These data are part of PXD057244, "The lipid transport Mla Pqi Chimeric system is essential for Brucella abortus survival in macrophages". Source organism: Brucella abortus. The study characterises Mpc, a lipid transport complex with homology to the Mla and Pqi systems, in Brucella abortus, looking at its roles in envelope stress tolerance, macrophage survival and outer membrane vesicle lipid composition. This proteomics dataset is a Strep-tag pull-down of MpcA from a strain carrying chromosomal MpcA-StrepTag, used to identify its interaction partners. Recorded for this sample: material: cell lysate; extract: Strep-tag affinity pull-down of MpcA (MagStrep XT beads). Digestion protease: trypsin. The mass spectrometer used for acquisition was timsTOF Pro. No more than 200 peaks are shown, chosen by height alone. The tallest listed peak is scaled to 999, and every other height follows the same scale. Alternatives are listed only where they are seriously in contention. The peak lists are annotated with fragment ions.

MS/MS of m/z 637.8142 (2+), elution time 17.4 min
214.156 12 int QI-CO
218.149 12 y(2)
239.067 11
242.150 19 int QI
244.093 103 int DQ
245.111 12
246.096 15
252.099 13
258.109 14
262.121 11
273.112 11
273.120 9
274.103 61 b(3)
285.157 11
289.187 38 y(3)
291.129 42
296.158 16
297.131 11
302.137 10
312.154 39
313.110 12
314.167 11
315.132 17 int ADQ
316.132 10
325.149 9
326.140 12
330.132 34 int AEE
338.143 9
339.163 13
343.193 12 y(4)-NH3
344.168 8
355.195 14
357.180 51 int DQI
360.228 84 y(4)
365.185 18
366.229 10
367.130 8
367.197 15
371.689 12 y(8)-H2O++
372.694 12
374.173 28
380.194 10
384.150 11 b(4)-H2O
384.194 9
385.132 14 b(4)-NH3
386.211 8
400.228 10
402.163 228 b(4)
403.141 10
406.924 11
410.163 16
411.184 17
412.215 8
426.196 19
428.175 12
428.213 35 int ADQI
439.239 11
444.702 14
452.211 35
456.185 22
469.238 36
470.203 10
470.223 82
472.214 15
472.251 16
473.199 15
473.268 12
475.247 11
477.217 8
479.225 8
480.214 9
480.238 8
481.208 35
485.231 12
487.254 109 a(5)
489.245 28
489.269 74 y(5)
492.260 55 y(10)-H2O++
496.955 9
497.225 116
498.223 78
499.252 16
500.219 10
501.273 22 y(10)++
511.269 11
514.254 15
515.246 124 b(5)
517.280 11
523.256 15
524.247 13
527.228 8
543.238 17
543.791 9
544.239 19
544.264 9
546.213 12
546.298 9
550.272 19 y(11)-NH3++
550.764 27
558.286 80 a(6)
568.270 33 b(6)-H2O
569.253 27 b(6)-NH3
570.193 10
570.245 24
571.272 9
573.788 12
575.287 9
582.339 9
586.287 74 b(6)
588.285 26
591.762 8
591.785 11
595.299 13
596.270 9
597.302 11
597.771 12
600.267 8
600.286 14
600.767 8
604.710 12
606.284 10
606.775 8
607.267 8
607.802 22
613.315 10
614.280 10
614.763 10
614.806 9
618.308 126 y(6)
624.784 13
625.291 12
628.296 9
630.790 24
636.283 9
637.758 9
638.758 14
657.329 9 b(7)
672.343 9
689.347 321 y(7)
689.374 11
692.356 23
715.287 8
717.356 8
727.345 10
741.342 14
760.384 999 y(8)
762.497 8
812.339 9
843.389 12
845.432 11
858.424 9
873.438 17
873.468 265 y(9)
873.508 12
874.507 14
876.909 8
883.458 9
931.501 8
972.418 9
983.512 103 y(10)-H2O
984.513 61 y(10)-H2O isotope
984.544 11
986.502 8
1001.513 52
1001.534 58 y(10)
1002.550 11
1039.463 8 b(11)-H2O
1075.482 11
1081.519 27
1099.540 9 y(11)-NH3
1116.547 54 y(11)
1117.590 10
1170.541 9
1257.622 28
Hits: {"SADQIAAEEAAAK": "99%"}
Modified residues: none
Calculated mass: 1273.6150 Da
Observed mass: 1273.614 Da
Order taken from the database: S1-A2, A12-K13